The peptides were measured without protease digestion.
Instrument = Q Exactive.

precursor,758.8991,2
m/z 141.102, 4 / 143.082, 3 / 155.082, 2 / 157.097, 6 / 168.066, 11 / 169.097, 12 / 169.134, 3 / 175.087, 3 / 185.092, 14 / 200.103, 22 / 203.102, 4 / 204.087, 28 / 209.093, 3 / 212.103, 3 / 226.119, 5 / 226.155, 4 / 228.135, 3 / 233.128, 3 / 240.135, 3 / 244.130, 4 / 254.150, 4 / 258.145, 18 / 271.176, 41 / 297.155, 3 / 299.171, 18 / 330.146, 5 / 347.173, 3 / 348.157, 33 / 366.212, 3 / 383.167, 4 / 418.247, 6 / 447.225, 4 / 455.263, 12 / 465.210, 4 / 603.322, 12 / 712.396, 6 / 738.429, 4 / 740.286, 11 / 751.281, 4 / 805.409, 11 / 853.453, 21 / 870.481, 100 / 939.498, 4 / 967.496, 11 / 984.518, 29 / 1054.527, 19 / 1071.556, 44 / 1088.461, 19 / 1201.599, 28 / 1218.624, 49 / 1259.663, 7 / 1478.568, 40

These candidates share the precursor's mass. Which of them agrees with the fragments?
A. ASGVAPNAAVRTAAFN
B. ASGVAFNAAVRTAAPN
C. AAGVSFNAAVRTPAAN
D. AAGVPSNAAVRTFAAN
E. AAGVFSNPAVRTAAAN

Select E (AAGVFSNPAVRTAAAN).

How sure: near certain
Annotation:
* 141.102 = internal-PA-CO
* 143.082 = b2
* 157.097 = internal-GV
* 169.097 = internal-PA
* 200.103 = b3
* 212.103 = internal-NP
* 226.119 = internal-TAA-H2O
* 228.135 = internal-AGV
* 244.130 = internal-TAA
* 271.176 = a4
* 299.171 = b4
* 447.225 = y5
* 603.322 = y6
* 853.453 = y9-NH3
* 870.481 = y9
* 967.496 = y10-NH3
* 984.518 = y10
* 1054.527 = y11-NH3
* 1071.556 = y11
* 1201.599 = y12-NH3
* 1218.624 = y12